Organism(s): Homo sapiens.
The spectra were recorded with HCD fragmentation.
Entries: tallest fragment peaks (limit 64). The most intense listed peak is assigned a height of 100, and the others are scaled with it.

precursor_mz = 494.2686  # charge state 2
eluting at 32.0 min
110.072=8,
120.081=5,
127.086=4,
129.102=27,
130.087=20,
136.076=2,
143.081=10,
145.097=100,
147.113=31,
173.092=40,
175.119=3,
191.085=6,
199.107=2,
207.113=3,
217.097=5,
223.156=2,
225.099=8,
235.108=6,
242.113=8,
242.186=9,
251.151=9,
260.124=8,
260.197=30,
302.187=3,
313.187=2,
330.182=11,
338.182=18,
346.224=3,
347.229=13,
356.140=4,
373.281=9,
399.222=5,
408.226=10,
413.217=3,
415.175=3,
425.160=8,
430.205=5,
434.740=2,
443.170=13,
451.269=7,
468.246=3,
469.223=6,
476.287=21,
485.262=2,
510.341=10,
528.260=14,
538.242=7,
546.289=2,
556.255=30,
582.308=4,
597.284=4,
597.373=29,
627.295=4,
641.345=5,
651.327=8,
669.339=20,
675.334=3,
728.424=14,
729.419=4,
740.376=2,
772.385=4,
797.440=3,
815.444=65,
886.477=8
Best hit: TASMSHLLK
Estimated confidence: very strong
Other contenders: none close
Modifications: none; Elemental formula: C42H74N12O13S; Monoisotopic mass: 986.5219 Da; Precursor mass error: +0.8 ppm; Intensity explained: 67%; Cleavages seen: 8 of 8; Organism: Homo sapiens; Order not shown by the fragments: none
Explained peaks:
* 110.072 = H immonium
* 129.102 = y(1)-H2O
* 130.087 = y(1)-NH3
* 145.097 = a(2)
* 147.113 = y(1)
* 173.092 = b(2)
* 223.156 = int HL-CO
* 225.099 = int SH
* 242.113 = b(3)-H2O
* 242.186 = y(2)-H2O
* 251.151 = int HL
* 260.124 = b(3)
* 260.197 = y(2)
* 338.182 = int SHL
* 356.140 = int MSH
* 373.281 = y(3)
* 399.222 = y(7)-H2O 2+
* 408.226 = y(7) 2+
* 434.740 = y(8)-H2O 2+
* 443.170 = int SMSH
* 451.269 = int SHLL
* 469.223 = int MSHL
* 485.262 = parent-H2O 2+
* 510.341 = y(4)
* 597.373 = y(5)
* 797.440 = y(7)-H2O
* 815.444 = y(7)
* 886.477 = y(8)